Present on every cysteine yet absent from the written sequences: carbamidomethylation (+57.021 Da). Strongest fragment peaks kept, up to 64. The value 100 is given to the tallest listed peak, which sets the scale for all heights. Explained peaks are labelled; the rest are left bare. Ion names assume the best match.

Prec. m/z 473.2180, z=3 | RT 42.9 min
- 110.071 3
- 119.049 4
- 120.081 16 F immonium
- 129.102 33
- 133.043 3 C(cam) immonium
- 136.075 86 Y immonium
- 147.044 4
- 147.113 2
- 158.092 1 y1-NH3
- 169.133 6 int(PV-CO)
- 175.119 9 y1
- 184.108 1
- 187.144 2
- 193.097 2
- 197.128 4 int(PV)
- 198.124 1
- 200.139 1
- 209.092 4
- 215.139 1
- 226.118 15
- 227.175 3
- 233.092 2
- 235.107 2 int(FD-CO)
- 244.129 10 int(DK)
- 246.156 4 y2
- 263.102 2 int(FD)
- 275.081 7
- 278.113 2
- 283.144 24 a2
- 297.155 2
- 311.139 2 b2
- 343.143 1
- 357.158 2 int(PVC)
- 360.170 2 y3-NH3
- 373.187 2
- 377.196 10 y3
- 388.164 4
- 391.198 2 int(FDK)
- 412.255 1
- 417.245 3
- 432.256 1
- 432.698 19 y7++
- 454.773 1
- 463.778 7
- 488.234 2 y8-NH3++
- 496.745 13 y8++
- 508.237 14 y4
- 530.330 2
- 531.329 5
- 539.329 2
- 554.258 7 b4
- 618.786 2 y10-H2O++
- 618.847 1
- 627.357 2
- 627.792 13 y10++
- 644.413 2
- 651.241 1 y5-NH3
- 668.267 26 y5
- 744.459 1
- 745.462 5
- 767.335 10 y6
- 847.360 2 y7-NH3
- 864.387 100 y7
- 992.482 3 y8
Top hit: YFDKPVCMMAR
Match confidence: 99%
Modifications: only the fixed ones
Calculated monoisotopic mass: 1416.6352 Da
Bond coverage: 10 of 10
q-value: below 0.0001
Protein's organism: Homo sapiens
Measured neutral mass: 1416.632 Da
Order taken from the database: none

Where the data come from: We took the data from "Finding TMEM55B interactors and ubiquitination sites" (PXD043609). Taxonomy: Homo sapiens. Recorded for this sample: strain: U2OS; material: cells; genotype: overexpression of TMEM55B-GFP; extract: GFP immunoprecipitation, gel bands. Digest: trypsin. Spectra from Orbitrap Fusion Lumos, fragmentation method HCD.